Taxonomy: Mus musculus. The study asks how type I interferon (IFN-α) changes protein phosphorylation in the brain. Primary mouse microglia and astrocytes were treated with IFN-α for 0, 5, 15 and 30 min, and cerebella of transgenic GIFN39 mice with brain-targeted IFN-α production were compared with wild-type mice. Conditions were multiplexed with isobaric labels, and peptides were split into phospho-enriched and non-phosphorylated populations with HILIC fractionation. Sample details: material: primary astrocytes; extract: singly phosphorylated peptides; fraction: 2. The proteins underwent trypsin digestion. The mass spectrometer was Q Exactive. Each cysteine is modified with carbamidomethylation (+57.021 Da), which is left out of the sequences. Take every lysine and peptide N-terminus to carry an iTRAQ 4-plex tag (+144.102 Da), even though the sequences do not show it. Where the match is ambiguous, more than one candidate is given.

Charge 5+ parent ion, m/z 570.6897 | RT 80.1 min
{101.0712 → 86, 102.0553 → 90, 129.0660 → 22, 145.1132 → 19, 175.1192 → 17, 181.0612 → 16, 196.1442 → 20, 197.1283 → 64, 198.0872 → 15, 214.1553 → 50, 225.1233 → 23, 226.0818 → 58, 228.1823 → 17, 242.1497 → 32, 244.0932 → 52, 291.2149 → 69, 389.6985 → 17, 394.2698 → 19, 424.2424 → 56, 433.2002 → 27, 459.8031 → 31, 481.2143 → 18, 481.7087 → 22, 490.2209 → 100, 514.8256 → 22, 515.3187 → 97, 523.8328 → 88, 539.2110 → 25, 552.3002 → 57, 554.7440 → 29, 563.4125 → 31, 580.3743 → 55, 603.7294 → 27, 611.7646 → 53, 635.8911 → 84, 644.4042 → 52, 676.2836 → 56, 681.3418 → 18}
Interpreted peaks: b8-H3PO4 2+ at 490.2209, y6-NH3 2+ at 515.3187, imm. E at 102.0553, y6 2+ at 523.8328, imm. Q at 101.0712, y8-NH3 2+ at 635.8911, y1 at 291.2149, NE-H2O internal at 226.0818, b4 at 552.3002, b11-H3PO4 2+ at 676.2836, b3 at 424.2424, y7 2+ at 580.3743, b10-H3PO4 2+ at 611.7646, y8 2+ at 644.4042, NE internal at 244.0932, IQ-CO internal at 214.1553, IQ internal at 242.1497, y5 2+ at 459.8031, y2 at 563.4125, b9-H3PO4 2+ at 554.7440, b9 2+ at 603.7294, b7-H3PO4 2+ at 433.2002, b8 2+ at 539.2110, y4-NH3 2+ at 394.2698, b5 at 681.3418
Assignment: AAHQES[Phospho]DNENEIQIQNQLKK (prob. 0.99)
Modifications: phosphorylation on S6 | Chemical formula: C108[13C]9H194N34[15N]3O43P | Share of listed intensity explained: 82% | Bond coverage: 11 of 19 | Organism: Mus musculus